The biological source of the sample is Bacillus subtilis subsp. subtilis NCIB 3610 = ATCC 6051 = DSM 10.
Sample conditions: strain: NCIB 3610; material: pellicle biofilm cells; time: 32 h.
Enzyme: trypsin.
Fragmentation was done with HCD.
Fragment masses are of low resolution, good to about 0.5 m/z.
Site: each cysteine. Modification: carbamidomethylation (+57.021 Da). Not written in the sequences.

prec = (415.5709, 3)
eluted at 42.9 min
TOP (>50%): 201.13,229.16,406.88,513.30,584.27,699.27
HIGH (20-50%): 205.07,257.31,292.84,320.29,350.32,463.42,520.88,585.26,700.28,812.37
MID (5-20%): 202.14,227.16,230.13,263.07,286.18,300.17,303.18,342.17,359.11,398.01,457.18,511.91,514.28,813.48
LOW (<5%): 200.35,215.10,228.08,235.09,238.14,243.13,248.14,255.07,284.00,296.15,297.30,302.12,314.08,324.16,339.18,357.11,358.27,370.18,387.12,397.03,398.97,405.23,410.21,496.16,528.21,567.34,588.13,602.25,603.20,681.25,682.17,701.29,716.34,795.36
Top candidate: GFDLLDAPIKR - very strong
Modified residues: none
Theoretical neutral mass: 1243.6925 Da
Precursor mass error: -1.3 ppm
Share of listed intensity explained: 65%
Bond coverage: 7 of 10
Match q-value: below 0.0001
Protein: Acetoin:2,6-dichlorophenolindophenol oxidoreductase subunit beta (acoB, O34591)
Taxon: Bacillus subtilis
Measured neutral mass: 1243.691 Da
Fragment assignments:
303.18	y2
513.30	y4
257.31	y4^2
584.27	y5
292.84	y5^2
699.27	y6
350.32	y6^2
812.37	y7
406.88	y7^2
463.42	y8^2
520.88	y9^2
205.07	b2
320.29	b3
302.12	b3-H2O
514.28	y4 isotope
585.26	y5 isotope
700.28	y6 isotope
813.48	y7 isotope